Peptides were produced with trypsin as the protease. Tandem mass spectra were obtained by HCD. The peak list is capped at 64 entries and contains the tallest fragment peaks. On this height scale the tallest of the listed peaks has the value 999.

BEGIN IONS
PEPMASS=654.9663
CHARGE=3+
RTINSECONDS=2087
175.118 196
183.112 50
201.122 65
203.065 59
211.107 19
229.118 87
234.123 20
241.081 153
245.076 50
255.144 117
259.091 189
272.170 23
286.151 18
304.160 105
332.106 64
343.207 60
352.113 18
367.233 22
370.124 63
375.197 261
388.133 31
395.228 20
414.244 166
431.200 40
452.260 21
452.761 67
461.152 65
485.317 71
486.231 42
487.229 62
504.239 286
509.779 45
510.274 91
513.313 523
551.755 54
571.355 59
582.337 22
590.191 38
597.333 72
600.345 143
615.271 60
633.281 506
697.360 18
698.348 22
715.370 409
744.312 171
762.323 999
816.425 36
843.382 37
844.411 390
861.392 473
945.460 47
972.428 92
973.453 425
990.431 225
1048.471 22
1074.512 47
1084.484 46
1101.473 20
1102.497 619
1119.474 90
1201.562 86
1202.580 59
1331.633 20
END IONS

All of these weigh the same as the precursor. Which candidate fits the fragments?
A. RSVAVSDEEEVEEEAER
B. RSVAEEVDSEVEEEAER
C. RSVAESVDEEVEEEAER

RSVAVSDEEEVEEEAER, labeled A. Counting the matched b and y ions gives 21 for A, 16 for B and 18 for C.

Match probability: 99%
Fragment annotation:
762.323,y(6)
1102.497,b(10)
513.313,b(5)
633.281,y(5)
861.392,y(7)
973.453,b(9)
715.370,b(7)
844.411,b(8)
504.239,y(4)
375.197,y(3)
990.431,y(8)
175.118,y(1)
259.091,EE internal
744.312,y(6)-H2O
414.244,b(4)
241.081,EE-H2O internal
600.345,b(6)
304.160,y(2)
972.428,y(8)-H2O
1119.474,y(9)
229.118,EV internal
1201.562,b(11)
485.317,a(5)
201.122,EV-CO internal
461.152,SDEE internal
332.106,SDE internal
370.124,EEE-H2O internal
487.229,b(9)++
615.271,y(5)-H2O
343.207,b(3)
203.065,SD internal
551.755,b(10)++
245.076,DE internal
945.460,a(9)
1084.484,b(10)-H2O
486.231,y(4)-H2O
431.200,y(7)++
843.382,y(7)-H2O
388.133,EEE internal
582.337,b(6)-H2O
698.348,b(7)-NH3
1101.473,y(9)-H2O
211.107,EV-H2O internal
286.151,y(2)-H2O
697.360,b(7)-H2O